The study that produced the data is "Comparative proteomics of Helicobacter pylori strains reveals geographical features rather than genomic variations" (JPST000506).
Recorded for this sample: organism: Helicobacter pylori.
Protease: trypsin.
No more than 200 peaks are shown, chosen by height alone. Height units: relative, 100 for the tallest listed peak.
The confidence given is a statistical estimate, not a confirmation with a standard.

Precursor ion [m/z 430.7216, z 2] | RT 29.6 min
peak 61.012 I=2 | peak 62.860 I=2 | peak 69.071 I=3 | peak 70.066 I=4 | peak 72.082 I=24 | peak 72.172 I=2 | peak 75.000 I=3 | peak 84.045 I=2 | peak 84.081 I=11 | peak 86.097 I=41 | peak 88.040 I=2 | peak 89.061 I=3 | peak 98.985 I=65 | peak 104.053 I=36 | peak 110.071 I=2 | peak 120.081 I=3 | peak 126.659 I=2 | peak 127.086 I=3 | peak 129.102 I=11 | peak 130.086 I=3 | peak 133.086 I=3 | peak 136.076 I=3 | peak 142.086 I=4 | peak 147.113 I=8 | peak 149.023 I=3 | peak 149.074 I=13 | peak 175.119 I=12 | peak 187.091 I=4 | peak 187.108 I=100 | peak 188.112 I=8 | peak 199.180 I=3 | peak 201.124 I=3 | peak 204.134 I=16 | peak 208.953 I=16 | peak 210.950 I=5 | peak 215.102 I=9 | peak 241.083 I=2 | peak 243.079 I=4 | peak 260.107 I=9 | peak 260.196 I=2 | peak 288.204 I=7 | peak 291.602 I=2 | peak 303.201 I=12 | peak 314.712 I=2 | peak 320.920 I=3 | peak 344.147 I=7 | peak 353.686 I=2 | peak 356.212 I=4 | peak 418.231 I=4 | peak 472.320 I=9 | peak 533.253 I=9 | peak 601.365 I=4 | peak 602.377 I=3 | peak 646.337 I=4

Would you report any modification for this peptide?
The answer is no.

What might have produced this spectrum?
DVIDDVGK 0.99

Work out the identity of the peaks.
m/z 147.113: y1
m/z 204.134: y2
m/z 303.201: y3
m/z 418.231: y4
m/z 533.253: y5
m/z 646.337: y6
m/z 215.102: b2
m/z 129.102: y1-H2O
m/z 130.086: y1-NH3
m/z 88.040: a1
m/z 187.108: a2
m/z 344.147: int IDD
m/z 72.082: imm. V
m/z 84.081: imm. K-NH3
m/z 86.097: imm. L/I
m/z 188.112: a2 iso1

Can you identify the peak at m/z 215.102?
The peak at m/z 215.102 comes from b2, that is, the first 2 residues (DV), charge 1+.

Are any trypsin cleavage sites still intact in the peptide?
No missed cleavages.